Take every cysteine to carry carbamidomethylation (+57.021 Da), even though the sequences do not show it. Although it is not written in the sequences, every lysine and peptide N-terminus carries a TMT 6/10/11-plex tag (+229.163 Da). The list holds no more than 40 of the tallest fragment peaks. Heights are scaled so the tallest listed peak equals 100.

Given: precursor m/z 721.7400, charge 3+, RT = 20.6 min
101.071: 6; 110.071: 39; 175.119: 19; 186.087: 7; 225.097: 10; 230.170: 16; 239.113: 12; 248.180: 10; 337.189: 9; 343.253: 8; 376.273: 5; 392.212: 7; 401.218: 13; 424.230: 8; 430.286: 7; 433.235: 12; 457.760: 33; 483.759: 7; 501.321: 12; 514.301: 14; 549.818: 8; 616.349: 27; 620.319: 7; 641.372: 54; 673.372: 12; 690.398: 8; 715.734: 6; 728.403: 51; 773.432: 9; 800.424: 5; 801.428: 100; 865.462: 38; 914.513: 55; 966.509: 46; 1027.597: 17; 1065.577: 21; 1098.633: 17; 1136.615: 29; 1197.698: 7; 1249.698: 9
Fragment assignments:
801.428 → b(6)
914.513 → b(7)
641.372 → y(6)
728.403 → y(7)
966.509 → y(9)
110.071 → imm(H)
865.462 → y(8)
1136.615 → y(11)
616.349 → b(4)
1065.577 → y(10)
175.119 → y(1)
1098.633 → b(9)
1027.597 → b(8)
230.170 → cleaved tag
239.113 → internal TH
673.372 → b(5)
501.321 → b(3)
433.235 → y(8)^2
225.097 → internal HS
773.432 → a(6)
1249.698 → y(12)
424.230 → y(8)-H2O^2
343.253 → b(1)
1197.698 → b(10)
483.759 → y(9)^2
186.087 → internal GQ
430.286 → b(2)
101.071 → imm(Q)
715.734 → parent-H2O^3
Leading candidate: LSADGQLLAVTHSPQVAAR
Confidence: confident, 99%
PTMs: only the fixed ones | Molecular formula: C91[13C]4H160N27[15N]O29

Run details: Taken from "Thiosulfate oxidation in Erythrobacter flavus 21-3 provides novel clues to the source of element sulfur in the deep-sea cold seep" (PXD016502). Origin (species): Qipengyuania flava. The study asks how the cold-seep bacterium Erythrobacter flavus 21-3, which lacks the Sox complex, oxidises thiosulfate and makes zero-valent sulfur. TMT proteomics compared cells grown in 2216E medium with or without 40 mM thiosulfate, harvested at 18 h and 36 h, in three biological replicates. Candidate genes were then tested with knockout mutants. Cells lysed in 8 M urea with sonication, reduced, alkylated and digested with trypsin; TMT labelled; high-pH reversed-phase fractionation into 18 fractions; nanoLC-MS/MS on a Q Exactive Plus with an EASY-nLC 1000. Conditions of this sample: strain: 21-3; genome: CP032228; material: cells; genotype: wild type; medium: 2216E marine broth in artificial seawater. Proteolysis was carried out with trypsin. Acquired on Q Exactive Plus with HCD.